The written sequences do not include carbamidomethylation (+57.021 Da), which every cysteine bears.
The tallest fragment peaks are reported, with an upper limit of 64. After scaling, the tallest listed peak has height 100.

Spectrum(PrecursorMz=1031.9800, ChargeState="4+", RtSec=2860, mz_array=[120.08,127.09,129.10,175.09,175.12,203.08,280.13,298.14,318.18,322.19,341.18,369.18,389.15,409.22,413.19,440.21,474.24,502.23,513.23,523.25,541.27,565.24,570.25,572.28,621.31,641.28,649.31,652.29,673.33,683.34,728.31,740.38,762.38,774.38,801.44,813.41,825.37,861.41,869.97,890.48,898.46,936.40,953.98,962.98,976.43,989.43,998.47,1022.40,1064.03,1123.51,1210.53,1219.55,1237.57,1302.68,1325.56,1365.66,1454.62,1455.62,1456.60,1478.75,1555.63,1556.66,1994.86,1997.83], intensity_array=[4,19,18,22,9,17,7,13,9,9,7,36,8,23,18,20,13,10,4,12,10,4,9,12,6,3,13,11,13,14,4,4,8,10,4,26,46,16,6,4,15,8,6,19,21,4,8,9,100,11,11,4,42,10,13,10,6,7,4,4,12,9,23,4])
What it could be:
1. [Carbamyl]-QHEVHGMPSANTHNTWKAMEGIFIKPSVEPSAGHDEL	probable, 90%
PTMs: carbamylation on the N-terminus; Precursor mass error: -8.7 ppm; Matched intensity: 42%; Bond coverage: 12 of 36; Protein match: Stromal cell-derived factor 2-like protein 1 (SDF2L1, Q9HCN8); Protein positions: 185-221; Species: Homo sapiens; Observed mass: 4123.891 Da; Residues whose order the peaks leave open: Q1-K17, A18-M19, G21-I22, P26-E29, H34-L37
Matched peaks: y20^2+ at 1064.03; y8 at 825.37; y12 at 1237.57; y15^2+ at 813.41; y18^2+ at 962.98; y8^2+ at 413.19; y17^2+ at 898.46; y13^2+ at 683.34; y13 at 1365.66; GIF internal at 318.18; y5 at 570.25; y9-H2O at 936.40; AMEG internal at 389.15; y18-H2O^2+ at 953.98; imm(F) at 120.08; y4 at 513.23; PSAGHD internal at 565.24; y14 at 1478.75; y7 at 728.31; y12-H2O at 1219.55; y6 at 641.28

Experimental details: The sample originates from Homo sapiens. Fragmentation was done with HCD.